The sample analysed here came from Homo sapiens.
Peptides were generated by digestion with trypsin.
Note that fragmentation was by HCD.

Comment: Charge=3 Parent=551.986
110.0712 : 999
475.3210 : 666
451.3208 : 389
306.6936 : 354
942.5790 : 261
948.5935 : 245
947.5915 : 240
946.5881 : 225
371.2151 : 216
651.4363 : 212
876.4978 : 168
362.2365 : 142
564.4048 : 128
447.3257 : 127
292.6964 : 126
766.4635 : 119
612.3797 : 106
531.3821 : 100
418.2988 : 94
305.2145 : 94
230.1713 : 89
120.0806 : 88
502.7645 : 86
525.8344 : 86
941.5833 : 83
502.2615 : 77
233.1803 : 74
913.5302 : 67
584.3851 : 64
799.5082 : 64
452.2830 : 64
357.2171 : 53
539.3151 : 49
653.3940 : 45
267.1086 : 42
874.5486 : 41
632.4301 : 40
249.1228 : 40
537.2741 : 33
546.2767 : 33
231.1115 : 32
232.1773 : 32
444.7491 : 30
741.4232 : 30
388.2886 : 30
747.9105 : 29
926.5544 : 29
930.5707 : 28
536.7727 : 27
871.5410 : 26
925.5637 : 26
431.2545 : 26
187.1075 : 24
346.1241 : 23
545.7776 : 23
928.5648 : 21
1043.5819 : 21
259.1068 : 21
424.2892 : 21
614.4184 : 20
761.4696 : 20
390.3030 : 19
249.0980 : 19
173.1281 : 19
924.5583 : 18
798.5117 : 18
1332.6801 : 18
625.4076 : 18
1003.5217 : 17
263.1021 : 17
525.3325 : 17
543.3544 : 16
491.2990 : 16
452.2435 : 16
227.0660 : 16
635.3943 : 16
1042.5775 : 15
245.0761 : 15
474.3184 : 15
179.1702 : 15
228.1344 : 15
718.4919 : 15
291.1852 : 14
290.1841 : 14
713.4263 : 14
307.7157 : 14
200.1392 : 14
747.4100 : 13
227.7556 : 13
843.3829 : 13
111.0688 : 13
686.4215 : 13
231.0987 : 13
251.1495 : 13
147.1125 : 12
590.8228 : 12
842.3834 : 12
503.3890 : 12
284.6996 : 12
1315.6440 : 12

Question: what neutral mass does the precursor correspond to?
A neutral mass of 1652.936 Da follows from (m/z − 1.00728) × 3.

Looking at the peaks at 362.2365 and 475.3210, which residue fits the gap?
The gap amounts to 113.0845; the matching residue is leucine or isoleucine (L/I) at residue mass 113.0841.

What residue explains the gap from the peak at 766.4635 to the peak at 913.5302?
Difference 147.0667, in line with phenylalanine (F) (residue mass 147.0684).

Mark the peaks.
110.07 imm H | 120.08 imm F | 249.10 int HE-H2O | 251.15 int LH | 263.10 int FD | 267.11 int HE | 305.21 whole tag | 306.69 b3^2 | 362.24 b1 | 371.22 b4^2 | 444.75 b5^2 | 447.33 a2 | 451.32 y1 | 475.32 b2 | 502.26 b6^2 | 502.76 b6^2 isotope | 536.77 b7-H2O^2 | 537.27 b7-H2O^2 isotope | 545.78 b7^2 | 564.40 y2 | 584.39 a3 | 612.38 b3 | 651.44 y3 | 713.43 a4 | 741.42 b4 | 766.46 y4 | 913.53 y5 | 1003.52 b6 | 1042.58 y6

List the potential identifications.
[+304.2071]-GLHEFDSLK[+304.2071]
Match confidence: secure, 99%
Competing matches: -